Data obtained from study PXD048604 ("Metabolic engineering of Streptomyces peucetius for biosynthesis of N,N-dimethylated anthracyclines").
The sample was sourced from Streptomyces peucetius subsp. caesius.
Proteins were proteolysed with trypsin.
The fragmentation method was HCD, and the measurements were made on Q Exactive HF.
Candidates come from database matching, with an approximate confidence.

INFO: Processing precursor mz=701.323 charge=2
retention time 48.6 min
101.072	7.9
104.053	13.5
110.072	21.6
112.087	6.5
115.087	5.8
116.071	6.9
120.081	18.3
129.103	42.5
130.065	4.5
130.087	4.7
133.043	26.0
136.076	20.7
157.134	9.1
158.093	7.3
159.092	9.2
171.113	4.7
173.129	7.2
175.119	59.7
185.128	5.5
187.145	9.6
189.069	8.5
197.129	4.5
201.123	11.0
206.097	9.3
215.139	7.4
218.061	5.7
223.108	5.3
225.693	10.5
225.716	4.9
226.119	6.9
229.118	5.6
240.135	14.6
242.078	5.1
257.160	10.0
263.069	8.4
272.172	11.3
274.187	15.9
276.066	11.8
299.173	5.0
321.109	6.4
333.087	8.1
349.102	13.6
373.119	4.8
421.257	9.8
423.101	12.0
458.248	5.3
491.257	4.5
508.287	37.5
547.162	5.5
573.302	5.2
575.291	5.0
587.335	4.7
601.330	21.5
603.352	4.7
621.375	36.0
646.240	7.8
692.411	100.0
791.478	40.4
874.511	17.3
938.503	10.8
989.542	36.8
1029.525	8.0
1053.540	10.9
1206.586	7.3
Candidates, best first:
#1 MGC(+57.02)DM(+15.99)VALSFVR: 99%
Mods: carbamidomethylation on C3 and oxidation on M5
Backbone bonds with an ion: 9 of 11
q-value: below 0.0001
Organism: Streptomyces peucetius
Measured neutral mass: 1400.631 Da
Residues whose order the peaks leave open: M1-G2, D4-M5
Marked peaks:
101.072	7.9 "?"
104.053	13.5 "imm. M"
110.072	21.6 "?"
112.087	6.5 "imm. R-NH3"
115.087	5.8 "?"
116.071	6.9 "?"
120.081	18.3 "imm. F"
129.103	42.5 "?"
130.065	4.5 "?"
130.087	4.7 "?"
133.043	26.0 "imm. C(cam)"
136.076	20.7 "?"
157.134	9.1 "internal AL-CO"
158.093	7.3 "y1-NH3"
159.092	9.2 "?"
171.113	4.7 "internal VA"
173.129	7.2 "internal LS-CO"
175.119	59.7 "y1"
185.128	5.5 "internal AL"
187.145	9.6 "?"
189.069	8.5 "b2"
197.129	4.5 "?"
201.123	11.0 "internal LS"
206.097	9.3 "?"
215.139	7.4 "?"
218.061	5.7 "internal GC(+57.02)"
223.108	5.3 "?"
225.693	10.5 "?"
225.716	4.9 "?"
226.119	6.9 "?"
229.118	5.6 "?"
240.135	14.6 "?"
242.078	5.1 "?"
257.160	10.0 "y2-NH3"
263.069	8.4 "internal DM(+15.99)"
272.172	11.3 "?"
274.187	15.9 "y2"
276.066	11.8 "internal C(+57.02)D"
299.173	5.0 "?"
321.109	6.4 "a3"
333.087	8.1 "internal GC(+57.02)D"
349.102	13.6 "b3"
373.119	4.8 "?"
421.257	9.8 "y3"
423.101	12.0 "internal C(+57.02)DM(+15.99)"
458.248	5.3 "?"
491.257	4.5 "y4-NH3"
508.287	37.5 "y4"
547.162	5.5 "b5-CH4SO"
573.302	5.2 "?"
575.291	5.0 "?"
587.335	4.7 "?"
601.330	21.5 "?"
603.352	4.7 "?"
621.375	36.0 "y5"
646.240	7.8 "?"
692.411	100.0 "y6"
791.478	40.4 "y7"
874.511	17.3 "y8-CH4SO"
938.503	10.8 "?"
989.542	36.8 "y9-CH4SO"
1029.525	8.0 "?"
1053.540	10.9 "y9"
1206.586	7.3 "?"